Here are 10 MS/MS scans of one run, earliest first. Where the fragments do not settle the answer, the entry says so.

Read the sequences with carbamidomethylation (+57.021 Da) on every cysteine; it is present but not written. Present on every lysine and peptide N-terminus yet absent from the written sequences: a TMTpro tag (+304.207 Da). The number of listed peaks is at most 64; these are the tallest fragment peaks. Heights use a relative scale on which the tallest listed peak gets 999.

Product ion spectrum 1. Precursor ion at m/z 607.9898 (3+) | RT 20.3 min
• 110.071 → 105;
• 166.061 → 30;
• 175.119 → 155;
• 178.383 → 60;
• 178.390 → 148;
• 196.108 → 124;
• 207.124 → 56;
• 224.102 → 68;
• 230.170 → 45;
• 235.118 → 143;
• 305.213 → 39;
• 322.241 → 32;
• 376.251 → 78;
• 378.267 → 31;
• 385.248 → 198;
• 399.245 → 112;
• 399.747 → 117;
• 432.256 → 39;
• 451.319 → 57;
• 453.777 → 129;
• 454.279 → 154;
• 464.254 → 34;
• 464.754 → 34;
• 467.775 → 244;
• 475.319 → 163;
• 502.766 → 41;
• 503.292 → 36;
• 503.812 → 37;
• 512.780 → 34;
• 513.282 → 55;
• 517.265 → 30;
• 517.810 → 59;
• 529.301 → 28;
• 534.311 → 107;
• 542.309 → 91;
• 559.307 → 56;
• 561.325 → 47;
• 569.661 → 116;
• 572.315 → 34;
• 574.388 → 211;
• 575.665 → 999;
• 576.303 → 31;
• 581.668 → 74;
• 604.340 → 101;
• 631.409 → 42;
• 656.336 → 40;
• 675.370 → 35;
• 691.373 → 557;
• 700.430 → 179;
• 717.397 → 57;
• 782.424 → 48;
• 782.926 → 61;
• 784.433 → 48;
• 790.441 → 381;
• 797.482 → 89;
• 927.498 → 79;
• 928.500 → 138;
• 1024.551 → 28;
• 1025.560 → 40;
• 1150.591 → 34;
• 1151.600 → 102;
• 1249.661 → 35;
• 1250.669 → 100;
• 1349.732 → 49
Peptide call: AVVGS(+79.97)PHVSTASAVR
Estimated confidence: very high, 99%
Chemical formula: C69[13C]7H130N21[15N]2O26P; Precursor error: +0.3 ppm; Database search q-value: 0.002; From protein: Probable D-lactate dehydrogenase, mitochondrial (Ldhd, Q7TNG8); Protein positions: 37-51
Peak labels: immonium H (110.07) | y1 (175.12) | tag ion (305.21) | b1 (376.25) | y4 (432.26) | y9 2+ (464.25) | y9 2+ isotope (464.75) | b7-H3PO4 2+ (467.78) | b2 (475.32) | y5 (503.29) | y10 2+ (512.78) | b3 (574.39) | y6 (604.34) | b4 (631.41) | y7 (691.37) | b5-H3PO4 (700.43) | y8 (790.44) | b6-H3PO4 (797.48) | y9 (927.50) | y10 (1024.55) | y12-H3PO4 (1150.59) | y13-H3PO4 (1249.66)

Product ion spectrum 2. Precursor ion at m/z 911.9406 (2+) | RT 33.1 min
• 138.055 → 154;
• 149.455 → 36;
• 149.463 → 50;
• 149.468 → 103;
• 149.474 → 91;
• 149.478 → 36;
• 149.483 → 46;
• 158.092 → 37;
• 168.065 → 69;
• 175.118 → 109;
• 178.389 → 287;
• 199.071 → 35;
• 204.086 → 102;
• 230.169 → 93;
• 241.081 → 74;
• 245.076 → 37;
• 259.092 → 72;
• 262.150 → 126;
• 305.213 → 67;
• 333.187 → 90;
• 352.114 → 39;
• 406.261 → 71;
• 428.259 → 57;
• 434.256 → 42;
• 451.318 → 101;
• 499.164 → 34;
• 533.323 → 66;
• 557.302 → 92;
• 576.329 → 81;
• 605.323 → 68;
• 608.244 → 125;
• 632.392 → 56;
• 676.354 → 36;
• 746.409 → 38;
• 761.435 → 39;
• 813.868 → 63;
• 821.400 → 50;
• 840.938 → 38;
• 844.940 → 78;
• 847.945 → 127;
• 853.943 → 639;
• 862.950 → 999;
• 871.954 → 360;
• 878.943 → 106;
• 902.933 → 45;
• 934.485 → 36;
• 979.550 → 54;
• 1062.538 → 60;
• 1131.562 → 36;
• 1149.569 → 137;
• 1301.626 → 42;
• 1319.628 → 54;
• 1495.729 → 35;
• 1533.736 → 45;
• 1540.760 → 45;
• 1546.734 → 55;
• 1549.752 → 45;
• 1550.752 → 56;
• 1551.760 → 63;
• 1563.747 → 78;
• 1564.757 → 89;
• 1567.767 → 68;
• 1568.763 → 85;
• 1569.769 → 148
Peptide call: TS(+79.97)TSGAISELTESR
Estimated confidence: low, 45%
Next best: TST(+79.97)SGAISELTESR - low, 45%
Too few site-determining ions to place the modification firmly.
From protein: Cytospin-B (Specc1, Q5SXY1); Protein positions: 75-88
Peak labels under the best match: y1-NH3 (158.09) | y1 (175.12) | y2 (262.15) | tag ion (305.21) | b1 (406.26) | b3-H3PO4 (576.33) | y5 (605.32) | y7 (821.40) | prec-H3PO4 2+ (862.95) | prec-H2O 2+ (902.93) | y8 (934.49) | y10 (1062.54) | y11-H2O (1131.56) | y11 (1149.57) | y13-H3PO4 (1319.63)

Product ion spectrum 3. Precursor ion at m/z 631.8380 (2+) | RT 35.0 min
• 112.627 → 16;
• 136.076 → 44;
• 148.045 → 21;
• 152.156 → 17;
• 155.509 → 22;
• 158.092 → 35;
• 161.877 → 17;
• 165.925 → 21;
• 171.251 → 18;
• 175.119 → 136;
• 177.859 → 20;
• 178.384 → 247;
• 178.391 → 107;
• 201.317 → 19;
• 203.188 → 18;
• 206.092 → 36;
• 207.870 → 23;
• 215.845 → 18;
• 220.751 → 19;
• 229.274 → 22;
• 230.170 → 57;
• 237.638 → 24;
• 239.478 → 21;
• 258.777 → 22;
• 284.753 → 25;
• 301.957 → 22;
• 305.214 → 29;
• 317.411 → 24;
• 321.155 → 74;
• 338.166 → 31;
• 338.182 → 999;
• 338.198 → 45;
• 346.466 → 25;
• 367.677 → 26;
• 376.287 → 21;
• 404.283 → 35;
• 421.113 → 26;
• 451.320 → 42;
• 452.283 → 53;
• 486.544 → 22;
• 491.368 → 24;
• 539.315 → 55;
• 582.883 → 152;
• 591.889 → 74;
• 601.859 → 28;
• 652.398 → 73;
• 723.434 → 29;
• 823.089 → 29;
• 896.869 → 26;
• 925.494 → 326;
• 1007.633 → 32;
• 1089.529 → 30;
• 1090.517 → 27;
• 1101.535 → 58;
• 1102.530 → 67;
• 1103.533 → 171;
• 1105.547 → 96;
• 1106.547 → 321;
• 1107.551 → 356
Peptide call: FSIASDYR
Estimated confidence: high, 90%
Chemical formula: C51[13C]7H88N12[15N]2O17; Precursor error: -1.0 ppm; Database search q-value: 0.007; From protein: Serine (or cysteine) peptidase inhibitor, clade A, member 3K (Serpina3k, A0A0R4J0I1); Protein positions: 315-322
Peak labels: immonium Y (136.08) | y1-NH3 (158.09) | y1 (175.12) | tag ion (305.21) | y2-NH3 (321.16) | y2 (338.18) | b1 (452.28) | b2 (539.32) | b3 (652.40) | b4 (723.43) | b6 (925.49)

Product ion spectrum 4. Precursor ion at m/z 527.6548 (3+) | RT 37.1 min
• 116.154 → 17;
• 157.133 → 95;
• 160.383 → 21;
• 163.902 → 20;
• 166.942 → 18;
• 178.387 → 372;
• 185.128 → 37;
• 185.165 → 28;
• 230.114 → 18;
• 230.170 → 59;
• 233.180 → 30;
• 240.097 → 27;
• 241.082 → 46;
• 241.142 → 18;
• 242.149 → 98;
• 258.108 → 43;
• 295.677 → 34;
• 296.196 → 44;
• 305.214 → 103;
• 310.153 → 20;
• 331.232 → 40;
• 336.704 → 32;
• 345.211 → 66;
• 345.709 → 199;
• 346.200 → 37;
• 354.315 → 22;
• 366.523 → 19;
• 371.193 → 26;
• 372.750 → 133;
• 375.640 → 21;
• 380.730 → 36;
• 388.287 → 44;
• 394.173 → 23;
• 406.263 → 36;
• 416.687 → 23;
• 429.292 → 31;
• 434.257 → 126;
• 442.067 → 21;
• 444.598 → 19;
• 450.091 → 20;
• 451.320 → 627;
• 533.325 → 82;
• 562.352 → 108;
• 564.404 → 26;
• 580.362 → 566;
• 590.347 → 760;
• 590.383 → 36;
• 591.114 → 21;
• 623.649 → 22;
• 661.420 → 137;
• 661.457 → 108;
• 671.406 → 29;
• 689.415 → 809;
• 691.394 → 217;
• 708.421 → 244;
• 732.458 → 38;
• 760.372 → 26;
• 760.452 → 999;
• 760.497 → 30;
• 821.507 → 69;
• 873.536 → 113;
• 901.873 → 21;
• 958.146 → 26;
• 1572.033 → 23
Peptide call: EVGVALQEK
Estimated confidence: very high, 99%
Chemical formula: C58[13C]14H123N13[15N]4O21; Precursor error: -0.3 ppm; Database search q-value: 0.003; From protein: Aldo-keto reductase family 1 member B1 (Akr1b1, P45376); Protein positions: 54-62
Peak labels: AL-CO internal (157.13) | AL internal (185.13) | QE-CO internal (230.11) | QE-H2O internal (240.10) | LQ internal (242.15) | QE internal (258.11) | tag ion (305.21) | y3-H2O 2+ (345.71) | y3-NH3 2+ (346.20) | LQE internal (371.19) | a1 (406.26) | b1 (434.26) | y1 (451.32) | b2 (533.33) | a3 (562.35) | y2 (580.36) | b3 (590.35) | a4 (661.42) | b4-H2O (671.41) | b4 (689.42) | y3-NH3 (691.39) | y3 (708.42) | a5 (732.46) | b5 (760.45) | y4 (821.51) | b6 (873.54)

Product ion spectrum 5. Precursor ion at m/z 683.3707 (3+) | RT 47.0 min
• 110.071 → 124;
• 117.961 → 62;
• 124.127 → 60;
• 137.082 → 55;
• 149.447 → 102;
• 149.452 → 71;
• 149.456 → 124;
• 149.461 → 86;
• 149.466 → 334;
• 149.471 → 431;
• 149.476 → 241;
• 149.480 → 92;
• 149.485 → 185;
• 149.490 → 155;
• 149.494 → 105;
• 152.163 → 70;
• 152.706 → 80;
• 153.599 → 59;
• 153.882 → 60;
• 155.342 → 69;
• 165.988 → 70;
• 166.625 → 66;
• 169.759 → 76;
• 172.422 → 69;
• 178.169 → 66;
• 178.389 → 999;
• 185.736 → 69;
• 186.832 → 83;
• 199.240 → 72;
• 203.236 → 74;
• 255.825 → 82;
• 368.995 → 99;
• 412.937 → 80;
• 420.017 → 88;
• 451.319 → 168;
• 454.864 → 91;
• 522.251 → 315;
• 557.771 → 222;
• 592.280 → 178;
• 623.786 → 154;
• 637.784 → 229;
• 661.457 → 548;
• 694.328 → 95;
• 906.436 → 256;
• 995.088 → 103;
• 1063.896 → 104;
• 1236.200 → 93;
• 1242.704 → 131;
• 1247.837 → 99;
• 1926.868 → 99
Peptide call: DLEEDHACIPIK
Estimated confidence: high, 90%
Chemical formula: C77[13C]14H148N18[15N]4O28S; Precursor error: -0.1 ppm; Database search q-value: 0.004; From protein: Elongation factor 2 (Eef2, P58252); Protein positions: 560-571
Peak labels: immonium H (110.07) | y1 (451.32) | b6 2+ (522.25) | b7 2+ (557.77) | b8 2+ (637.78) | y3 (661.46) | b9 2+ (694.33) | b5 (906.44)

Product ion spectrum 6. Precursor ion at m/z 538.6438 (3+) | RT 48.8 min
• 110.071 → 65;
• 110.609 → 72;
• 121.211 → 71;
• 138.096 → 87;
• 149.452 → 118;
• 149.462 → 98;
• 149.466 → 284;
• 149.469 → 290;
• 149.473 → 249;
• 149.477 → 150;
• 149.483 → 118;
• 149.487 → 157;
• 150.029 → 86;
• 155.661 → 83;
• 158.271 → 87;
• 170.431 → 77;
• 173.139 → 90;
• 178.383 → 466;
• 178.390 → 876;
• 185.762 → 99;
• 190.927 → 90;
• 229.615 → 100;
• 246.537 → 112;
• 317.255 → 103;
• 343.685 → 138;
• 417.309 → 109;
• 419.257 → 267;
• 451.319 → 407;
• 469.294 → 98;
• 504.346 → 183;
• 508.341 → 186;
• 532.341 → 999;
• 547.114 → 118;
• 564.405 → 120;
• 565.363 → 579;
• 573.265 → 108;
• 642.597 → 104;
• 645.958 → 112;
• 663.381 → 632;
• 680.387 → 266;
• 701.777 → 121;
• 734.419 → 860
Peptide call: NIMALSDGGK
Estimated confidence: very high, 98%
Chemical formula: C57[13C]14H122N14[15N]4O21S; Precursor error: -0.5 ppm; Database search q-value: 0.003; From protein: Calbindin (Calb1, P12658); Protein positions: 237-246
Peak labels: b1 (419.26) | y1 (451.32) | a2 (504.35) | y2 (508.34) | b2 (532.34) | y3 (565.36) | b3 (663.38) | y4 (680.39) | b4 (734.42)

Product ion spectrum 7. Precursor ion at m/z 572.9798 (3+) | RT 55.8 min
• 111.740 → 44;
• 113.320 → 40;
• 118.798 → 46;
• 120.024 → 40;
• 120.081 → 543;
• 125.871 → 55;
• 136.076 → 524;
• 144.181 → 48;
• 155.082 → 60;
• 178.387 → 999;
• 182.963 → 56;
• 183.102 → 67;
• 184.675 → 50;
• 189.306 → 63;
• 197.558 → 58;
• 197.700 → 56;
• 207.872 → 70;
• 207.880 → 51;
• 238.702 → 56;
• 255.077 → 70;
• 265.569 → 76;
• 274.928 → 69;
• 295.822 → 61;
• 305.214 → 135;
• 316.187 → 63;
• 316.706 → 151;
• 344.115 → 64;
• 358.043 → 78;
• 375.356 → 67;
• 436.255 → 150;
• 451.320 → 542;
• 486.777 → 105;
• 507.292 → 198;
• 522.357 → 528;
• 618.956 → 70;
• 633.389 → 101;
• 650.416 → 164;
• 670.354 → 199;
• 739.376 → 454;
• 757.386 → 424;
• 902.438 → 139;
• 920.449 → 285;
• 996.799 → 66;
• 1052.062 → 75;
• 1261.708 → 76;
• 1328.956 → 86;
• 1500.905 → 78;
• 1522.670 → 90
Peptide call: MAYSYFQAK
Estimated confidence: very high, 99%
Chemical formula: C68[13C]14H123N13[15N]4O20S; Precursor error: -1.5 ppm; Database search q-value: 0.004; From protein: Na(+)/H(+) exchange regulatory cofactor NHE-RF3 (Pdzk1, Q9JIL4); Protein positions: 458-466
Peak labels: immonium F (120.08) | immonium Y (136.08) | tag ion (305.21) | b1 (436.26) | y1 (451.32) | b2 (507.29) | y2 (522.36) | y3-NH3 (633.39) | y3 (650.42) | b3 (670.35) | b4-H2O (739.38) | b4 (757.39) | b5-H2O (902.44) | b5 (920.45)

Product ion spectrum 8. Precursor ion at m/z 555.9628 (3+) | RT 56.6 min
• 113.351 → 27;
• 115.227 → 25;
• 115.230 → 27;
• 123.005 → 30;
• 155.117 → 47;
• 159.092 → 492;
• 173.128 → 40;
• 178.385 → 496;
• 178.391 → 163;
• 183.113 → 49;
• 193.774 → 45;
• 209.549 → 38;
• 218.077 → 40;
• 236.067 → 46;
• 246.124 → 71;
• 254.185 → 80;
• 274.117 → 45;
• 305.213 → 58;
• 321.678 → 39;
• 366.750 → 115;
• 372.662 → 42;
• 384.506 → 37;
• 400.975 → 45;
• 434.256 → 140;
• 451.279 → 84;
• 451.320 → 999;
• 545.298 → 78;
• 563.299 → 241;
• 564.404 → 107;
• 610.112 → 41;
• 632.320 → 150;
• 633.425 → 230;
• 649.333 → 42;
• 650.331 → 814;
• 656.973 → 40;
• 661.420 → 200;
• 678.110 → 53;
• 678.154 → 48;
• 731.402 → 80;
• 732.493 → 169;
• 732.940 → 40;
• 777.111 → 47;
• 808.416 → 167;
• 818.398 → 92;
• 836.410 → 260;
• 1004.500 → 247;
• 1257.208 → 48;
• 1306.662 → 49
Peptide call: EESWVS(+79.97)IK
Estimated confidence: very high, 98%
Chemical formula: C60[13C]14H119N12[15N]4O24P; Precursor error: -0.4 ppm; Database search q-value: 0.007; From protein: A-kinase anchor protein 12 (Akap12, Q9WTQ5); Protein positions: 781-788
Peak labels: immonium W (159.09) | SW-CO internal (246.12) | SW internal (274.12) | tag ion (305.21) | y4-H3PO4 2+ (366.75) | b1 (434.26) | y1 (451.32) | b2 (563.30) | y2 (564.40) | b3-H2O (632.32) | y3-H3PO4 (633.43) | b3 (650.33) | y3 (731.40) | y4-H3PO4 (732.49) | a4 (808.42) | b4-H2O (818.40) | b4 (836.41) | b6-H3PO4 (1004.50)

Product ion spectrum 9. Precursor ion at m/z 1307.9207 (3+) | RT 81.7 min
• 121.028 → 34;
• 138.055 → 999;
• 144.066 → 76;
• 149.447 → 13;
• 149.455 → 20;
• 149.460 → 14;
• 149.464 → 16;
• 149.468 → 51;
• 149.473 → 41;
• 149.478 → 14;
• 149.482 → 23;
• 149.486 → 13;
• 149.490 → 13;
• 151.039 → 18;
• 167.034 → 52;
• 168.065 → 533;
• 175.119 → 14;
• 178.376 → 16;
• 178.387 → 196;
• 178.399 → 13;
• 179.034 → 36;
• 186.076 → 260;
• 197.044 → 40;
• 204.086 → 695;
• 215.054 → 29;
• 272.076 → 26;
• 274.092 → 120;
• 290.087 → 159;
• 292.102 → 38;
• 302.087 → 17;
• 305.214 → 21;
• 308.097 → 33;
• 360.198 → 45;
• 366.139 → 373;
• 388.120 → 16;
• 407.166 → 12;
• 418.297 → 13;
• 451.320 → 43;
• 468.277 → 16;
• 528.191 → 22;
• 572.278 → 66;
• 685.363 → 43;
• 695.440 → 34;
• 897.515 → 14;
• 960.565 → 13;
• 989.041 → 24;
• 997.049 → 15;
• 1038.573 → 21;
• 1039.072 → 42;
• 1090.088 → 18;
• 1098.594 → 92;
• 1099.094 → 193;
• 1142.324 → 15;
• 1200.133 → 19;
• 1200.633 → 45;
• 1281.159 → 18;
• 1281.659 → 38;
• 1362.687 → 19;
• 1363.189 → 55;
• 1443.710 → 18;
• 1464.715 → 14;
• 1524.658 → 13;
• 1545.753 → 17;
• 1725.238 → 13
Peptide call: no confident match

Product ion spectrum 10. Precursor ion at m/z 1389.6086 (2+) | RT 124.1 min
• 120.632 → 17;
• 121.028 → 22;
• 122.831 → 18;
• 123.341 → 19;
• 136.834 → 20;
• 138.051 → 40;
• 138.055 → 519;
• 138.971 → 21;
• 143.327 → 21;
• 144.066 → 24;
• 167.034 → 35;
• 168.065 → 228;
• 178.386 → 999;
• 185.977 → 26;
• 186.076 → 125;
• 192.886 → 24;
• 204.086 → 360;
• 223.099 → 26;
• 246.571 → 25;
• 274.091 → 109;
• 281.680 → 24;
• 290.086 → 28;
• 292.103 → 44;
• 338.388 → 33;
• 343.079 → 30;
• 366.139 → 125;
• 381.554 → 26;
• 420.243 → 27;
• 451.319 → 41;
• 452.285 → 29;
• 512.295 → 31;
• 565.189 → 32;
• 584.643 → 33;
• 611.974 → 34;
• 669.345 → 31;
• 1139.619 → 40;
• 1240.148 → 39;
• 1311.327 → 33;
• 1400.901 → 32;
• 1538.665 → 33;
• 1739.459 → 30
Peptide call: unidentified

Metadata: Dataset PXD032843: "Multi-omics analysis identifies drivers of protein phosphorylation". The sample under study is from Mus musculus. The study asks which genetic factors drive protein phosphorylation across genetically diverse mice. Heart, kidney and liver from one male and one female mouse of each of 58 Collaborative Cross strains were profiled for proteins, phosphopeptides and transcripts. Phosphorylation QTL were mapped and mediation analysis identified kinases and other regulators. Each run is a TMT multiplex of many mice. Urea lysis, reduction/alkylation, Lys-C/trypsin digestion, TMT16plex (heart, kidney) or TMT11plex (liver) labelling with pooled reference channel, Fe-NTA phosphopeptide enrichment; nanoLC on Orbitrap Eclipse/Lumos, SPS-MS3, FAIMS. Sample details: strain: Collaborative Cross strains (mixed in multiplex); material: kidney; treatment: fasted 6 hours; extract: Fe-NTA phosphopeptide enrichment; multiplexed samples: male and female mice of 58 Collaborative Cross strains plus pooled reference. Enzyme: trypsin. The data were collected using HCD fragmentation.